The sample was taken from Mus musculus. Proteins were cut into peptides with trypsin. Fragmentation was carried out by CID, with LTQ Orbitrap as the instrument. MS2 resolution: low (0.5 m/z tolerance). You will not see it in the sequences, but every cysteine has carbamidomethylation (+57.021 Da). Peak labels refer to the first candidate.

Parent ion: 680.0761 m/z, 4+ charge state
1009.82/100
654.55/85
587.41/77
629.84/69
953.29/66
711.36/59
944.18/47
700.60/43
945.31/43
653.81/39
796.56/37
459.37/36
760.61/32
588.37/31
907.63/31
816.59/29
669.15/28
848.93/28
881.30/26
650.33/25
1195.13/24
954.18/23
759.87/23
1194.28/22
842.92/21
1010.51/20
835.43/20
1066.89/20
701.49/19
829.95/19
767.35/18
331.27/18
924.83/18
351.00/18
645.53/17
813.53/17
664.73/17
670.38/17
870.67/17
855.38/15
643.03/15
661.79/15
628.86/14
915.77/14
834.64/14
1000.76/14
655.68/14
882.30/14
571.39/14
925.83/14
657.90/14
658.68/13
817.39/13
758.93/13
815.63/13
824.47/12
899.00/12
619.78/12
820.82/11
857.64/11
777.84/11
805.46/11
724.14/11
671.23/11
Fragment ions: 331.27 y3 +VGR | 459.37 y4 +Q | 587.41 y5 +Q | 700.60 y6 +I | 351.00 y6++ | 813.53 y7 +I | 870.67 y8 +G | 824.47 y15++ | 571.39 b10++ | 628.86 b11++ +D | 759.87 b13++ +VY | 816.59 b14++ +I | 881.30 b15++ +E | 924.83 b16++ +S | 953.29 b17++ +G | 1009.82 b18++ +I | 944.18 b17-H2O++ | 1194.28 b21++ or y21-H2O++ | 588.37 y5 iso1 | 701.49 y6 iso1
Proposed peptide: VVNDDCTHEADVYIESGIIQQVGR
Assignment confidence: 99%
Modifications: only the fixed ones
Chemical formula: C114H181N33O42S
Calculated monoisotopic mass: 2716.2763 Da
Share of listed intensity explained: 40%
Backbone bonds with an ion: 12 of 23
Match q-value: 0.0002
From protein: Dihydropyrimidinase-related protein 5 (Dpysl5, Q9EQF6)
Residues: 17-40
Taxon: Mus musculus
Measured neutral mass: 2716.275 Da
Residues whose order the peaks leave open: V1-E9, V12-Y13, V22-R24